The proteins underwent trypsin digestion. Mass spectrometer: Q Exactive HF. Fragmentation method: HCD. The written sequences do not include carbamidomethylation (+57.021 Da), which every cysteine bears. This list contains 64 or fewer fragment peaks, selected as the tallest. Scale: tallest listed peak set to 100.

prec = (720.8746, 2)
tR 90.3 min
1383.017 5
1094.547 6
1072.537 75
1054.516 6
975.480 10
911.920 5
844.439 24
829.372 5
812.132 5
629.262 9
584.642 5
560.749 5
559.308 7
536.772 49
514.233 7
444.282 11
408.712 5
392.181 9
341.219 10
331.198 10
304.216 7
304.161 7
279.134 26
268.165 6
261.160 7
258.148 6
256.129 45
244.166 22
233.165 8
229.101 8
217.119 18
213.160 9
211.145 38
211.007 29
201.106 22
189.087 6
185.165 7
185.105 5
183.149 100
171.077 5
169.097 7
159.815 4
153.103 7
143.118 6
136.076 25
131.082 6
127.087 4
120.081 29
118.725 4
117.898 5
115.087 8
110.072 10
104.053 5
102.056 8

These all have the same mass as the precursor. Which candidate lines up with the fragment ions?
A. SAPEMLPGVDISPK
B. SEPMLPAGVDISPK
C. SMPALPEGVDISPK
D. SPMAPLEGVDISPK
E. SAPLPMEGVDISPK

Option E, SAPLPMEGVDISPK.

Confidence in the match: high, 99%
Peaks accounted for:
ion	m/z
immonium E	102.056
immonium M	104.053
a2	131.082
y2	244.166
b3	256.129
y3	331.198
y4	444.282
int(PMEGV)	514.233
y10²⁺	536.772
y5	559.308
int(PMEGVD)	629.262
y8	844.439
y9	975.480
y10-H2O	1054.516
y10	1072.537